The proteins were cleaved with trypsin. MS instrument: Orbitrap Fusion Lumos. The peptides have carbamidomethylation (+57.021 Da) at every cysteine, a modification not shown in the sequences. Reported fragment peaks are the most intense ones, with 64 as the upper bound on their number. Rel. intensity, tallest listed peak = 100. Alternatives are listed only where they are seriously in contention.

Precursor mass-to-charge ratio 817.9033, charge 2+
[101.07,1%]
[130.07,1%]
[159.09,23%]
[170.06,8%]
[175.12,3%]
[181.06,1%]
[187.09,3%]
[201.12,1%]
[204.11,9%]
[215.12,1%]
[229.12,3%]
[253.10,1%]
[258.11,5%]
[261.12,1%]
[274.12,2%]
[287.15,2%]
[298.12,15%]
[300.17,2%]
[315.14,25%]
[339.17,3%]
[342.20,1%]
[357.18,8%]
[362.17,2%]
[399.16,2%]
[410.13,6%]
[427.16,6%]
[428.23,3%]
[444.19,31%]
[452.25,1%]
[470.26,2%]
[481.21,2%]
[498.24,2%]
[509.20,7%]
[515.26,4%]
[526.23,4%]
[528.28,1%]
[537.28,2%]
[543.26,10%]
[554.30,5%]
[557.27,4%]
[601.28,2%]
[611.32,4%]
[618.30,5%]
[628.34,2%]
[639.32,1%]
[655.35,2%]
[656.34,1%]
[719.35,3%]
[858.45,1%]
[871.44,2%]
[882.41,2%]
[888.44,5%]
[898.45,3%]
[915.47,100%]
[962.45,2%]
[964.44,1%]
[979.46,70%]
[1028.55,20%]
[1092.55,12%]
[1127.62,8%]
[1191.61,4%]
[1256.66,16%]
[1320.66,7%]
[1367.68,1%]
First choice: WQEVIPYTPAM(+15.99)QR, 99%
Elemental formula: C74H111N19O21S
Calculated monoisotopic mass: 1633.7923 Da
Precursor mass error: -0.1 ppm
Explained intensity: 85%
Backbone bonds with an ion: 8 of 12
Residues whose order the peaks leave open: W1-Q2, P9-Q12
Peak labels:
[101.07,1%] [Imm-Q]
[130.07,1%] [n/a]
[159.09,23%] [Imm-W]
[170.06,8%] [n/a]
[175.12,3%] [y1]
[181.06,1%] [n/a]
[187.09,3%] [n/a]
[201.12,1%] [internal EV-CO]
[204.11,9%] [n/a]
[215.12,1%] [n/a]
[229.12,3%] [internal EV]
[253.10,1%] [n/a]
[258.11,5%] [internal QE]
[261.12,1%] [internal PY]
[274.12,2%] [n/a]
[287.15,2%] [a2]
[298.12,15%] [b2-NH3]
[300.17,2%] [n/a]
[315.14,25%] [b2]
[339.17,3%] [internal QEV-H2O]
[342.20,1%] [internal EVI]
[357.18,8%] [internal QEV]
[362.17,2%] [internal PYT]
[399.16,2%] [n/a]
[410.13,6%] [n/a]
[427.16,6%] [b3-NH3]
[428.23,3%] [n/a]
[444.19,31%] [b3]
[452.25,1%] [n/a]
[470.26,2%] [internal QEVI]
[481.21,2%] [n/a]
[498.24,2%] [n/a]
[509.20,7%] [n/a]
[515.26,4%] [a4]
[526.23,4%] [b4-NH3]
[528.28,1%] [n/a]
[537.28,2%] [n/a]
[543.26,10%] [b4]
[554.30,5%] [y5-CH4SO]
[557.27,4%] [n/a]
[601.28,2%] [y5-NH3]
[611.32,4%] [n/a]
[618.30,5%] [y5]
[628.34,2%] [a5]
[639.32,1%] [b5-NH3]
[655.35,2%] [y6-CH4SO]
[656.34,1%] [b5]
[719.35,3%] [y6]
[858.45,1%] [n/a]
[871.44,2%] [n/a]
[882.41,2%] [y7]
[888.44,5%] [n/a]
[898.45,3%] [b7-H2O]
[915.47,100%] [y8-CH4SO]
[962.45,2%] [y8-NH3]
[964.44,1%] [n/a]
[979.46,70%] [y8]
[1028.55,20%] [y9-CH4SO]
[1092.55,12%] [y9]
[1127.62,8%] [y10-CH4SO]
[1191.61,4%] [y10]
[1256.66,16%] [y11-CH4SO]
[1320.66,7%] [y11]
[1367.68,1%] [n/a]